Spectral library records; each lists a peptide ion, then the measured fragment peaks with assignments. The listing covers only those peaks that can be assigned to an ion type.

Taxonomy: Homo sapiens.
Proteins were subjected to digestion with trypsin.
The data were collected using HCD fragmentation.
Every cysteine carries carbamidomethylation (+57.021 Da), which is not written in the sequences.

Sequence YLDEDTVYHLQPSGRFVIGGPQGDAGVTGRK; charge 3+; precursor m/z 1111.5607
136.08[18] [imm Y]
249.16[24] [a2+]
277.15[6] [b2+]
392.18[7] [b3+]
461.28[4] [y4+]
521.22[4] [b4+]
600.31[4] [y13++]
636.25[12] [b5+]
688.41[58] [y7+]
719.29[5] [b6-H2O+]
737.30[5] [b6+]
818.35[6] [b7-H2O+]
836.36[5] [b7+]
886.49[4] [y18++]
970.01[18] [y20-NH3++]
978.52[100] [y20++]
981.17[5] [y28+++]
1011.00[6] [b17++]
1034.04[12] [y21-NH3++]
1042.56[44] [y21++]
1067.53[16] [b18++]
1099.09[44] [y22++]
1105.55[18] [p-H2O+++]
1105.89[48] [p-NH3+++]
1136.49[16] [b9+]
1167.62[60] [y23++]
1199.60[15] [y13+]
1249.16[64] [y24++]
1298.69[15] [y25++]
1312.70[6] [y14+]
1323.16[20] [b24++]
1349.20[6] [y26++]
1349.70[19] [y26++ 13C]
1377.63[35] [b11+]
1406.72[14] [y27++]
1528.76[11] [y29++]
Assignment confidence: 0.99